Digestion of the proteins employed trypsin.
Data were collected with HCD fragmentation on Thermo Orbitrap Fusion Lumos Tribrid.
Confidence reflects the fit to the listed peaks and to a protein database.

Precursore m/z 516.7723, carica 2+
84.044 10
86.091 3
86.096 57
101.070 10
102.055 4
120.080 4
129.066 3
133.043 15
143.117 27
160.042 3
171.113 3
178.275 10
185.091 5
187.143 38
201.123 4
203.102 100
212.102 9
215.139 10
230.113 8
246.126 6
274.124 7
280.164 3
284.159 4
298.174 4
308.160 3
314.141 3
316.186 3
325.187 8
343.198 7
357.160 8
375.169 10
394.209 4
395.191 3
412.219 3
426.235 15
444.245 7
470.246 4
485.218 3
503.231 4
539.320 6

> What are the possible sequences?
TIQTIC[Carbamidomethyl]LPS - 99%

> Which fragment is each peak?
84.044  imm Q-NH3
86.096  imm L/I
101.070  imm Q
133.043  imm C(cam)
185.091  y2-H2O
187.143  a2
203.102  y2
212.102  internal-QT-H2O
215.139  b2
230.113  internal-QT
246.126  internal-IC[Carbamidomethyl]-CO
274.124  internal-IC[Carbamidomethyl]
298.174  y3-H2O
316.186  y3
325.187  b3-H2O
343.198  b3
357.160  internal-TIC[Carbamidomethyl]-H2O
375.169  internal-TIC[Carbamidomethyl]
426.235  b4-H2O
444.245  b4
503.231  internal-QTIC[Carbamidomethyl]
539.320  b5-H2O

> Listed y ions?
y2 and y3.

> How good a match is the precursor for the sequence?
The expected m/z is 516.7733, making the error -2.0 ppm.

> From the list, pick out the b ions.
b2, b3 and b4.

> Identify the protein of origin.
Urokinase-type plasminogen activator (PLAU, P00749), residues 294 to 302.